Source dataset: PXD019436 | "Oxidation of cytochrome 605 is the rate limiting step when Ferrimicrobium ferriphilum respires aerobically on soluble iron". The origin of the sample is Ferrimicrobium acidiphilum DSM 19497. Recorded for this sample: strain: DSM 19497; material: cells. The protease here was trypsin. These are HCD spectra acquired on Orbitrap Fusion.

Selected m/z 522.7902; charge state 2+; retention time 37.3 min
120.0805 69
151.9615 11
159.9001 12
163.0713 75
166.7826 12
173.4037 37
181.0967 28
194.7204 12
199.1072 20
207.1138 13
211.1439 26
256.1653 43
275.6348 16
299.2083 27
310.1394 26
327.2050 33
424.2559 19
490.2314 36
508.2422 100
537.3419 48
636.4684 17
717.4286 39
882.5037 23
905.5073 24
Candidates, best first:
* VGVAPLPTFSG (secure, 99%)
Modifications: none | Elemental formula: C49H77N11O14 | Calculated monoisotopic mass: 1043.5651 Da | Backbone bonds with an ion: 6 of 10 | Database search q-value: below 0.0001 | Protein's organism: Ferrimicrobium acidiphilum | Peptide ends: one end was not made by the enzyme
Fragment annotation: 120.08 [imm F] | 163.07 [y2] | 181.10 [internal-PT-H2O] | 199.11 [internal-PT] | 211.14 [internal-PL] | 256.17 [b3] | 299.21 [a4] | 310.14 [y3] | 327.21 [b4] | 424.26 [b5] | 490.23 [y5-H2O] | 508.24 [y5] | 537.34 [b6] | 717.43 [b8-H2O] | 882.50 [b9]